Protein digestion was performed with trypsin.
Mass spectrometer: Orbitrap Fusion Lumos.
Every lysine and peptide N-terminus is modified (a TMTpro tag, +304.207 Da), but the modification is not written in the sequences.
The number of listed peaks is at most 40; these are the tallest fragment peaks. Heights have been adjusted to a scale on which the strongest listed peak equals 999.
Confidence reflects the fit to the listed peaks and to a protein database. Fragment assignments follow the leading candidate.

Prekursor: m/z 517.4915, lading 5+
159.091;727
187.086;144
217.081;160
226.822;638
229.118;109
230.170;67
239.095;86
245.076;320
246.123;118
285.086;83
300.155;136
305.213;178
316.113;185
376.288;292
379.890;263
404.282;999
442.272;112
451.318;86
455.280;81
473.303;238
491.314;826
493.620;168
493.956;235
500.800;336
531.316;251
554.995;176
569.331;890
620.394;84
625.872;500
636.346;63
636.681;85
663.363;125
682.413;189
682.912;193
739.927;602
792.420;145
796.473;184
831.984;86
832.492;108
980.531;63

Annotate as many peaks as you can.
y5^2 = 500.800; y6^2 +H = 569.331; y6^3 = 379.890; y7^2 +I = 625.872; y8^2 +L = 682.413; y8^3 = 455.280; y9^2 +D = 739.927; y9^3 = 493.620; y10^2 +L = 796.473; y10^3 = 531.316; y11^2 +A = 831.984; y11^3 = 554.995; y13^3 +DE = 636.346; b1 +V = 404.282; b2 +S = 491.314; b4 +WD = 792.420; b2-18 = 473.303; a1 = 376.288; internal DE-28 = 217.081; internal LD = 229.118; internal DE = 245.076; internal ALD = 300.155; internal DEA = 316.113; imm. W = 159.091; tag ion = 305.213; y9^3 isotope = 493.956; y13^3 isotope = 636.681; y8^2 isotope = 682.912; y11^2 isotope = 832.492

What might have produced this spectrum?
VSWDEALDLIHQQHKR, almost certain

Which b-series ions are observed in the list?
b1, b2 and b4.

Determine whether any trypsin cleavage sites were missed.
Yes, 1; the enzyme did not cut after K15.

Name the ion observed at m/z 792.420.
The identity of the m/z 792.420 peak is b4: the first 4 residues (VSWD), charge 1+.

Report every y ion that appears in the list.
y5, y6, y7, y8, y9, y10, y11 and y13.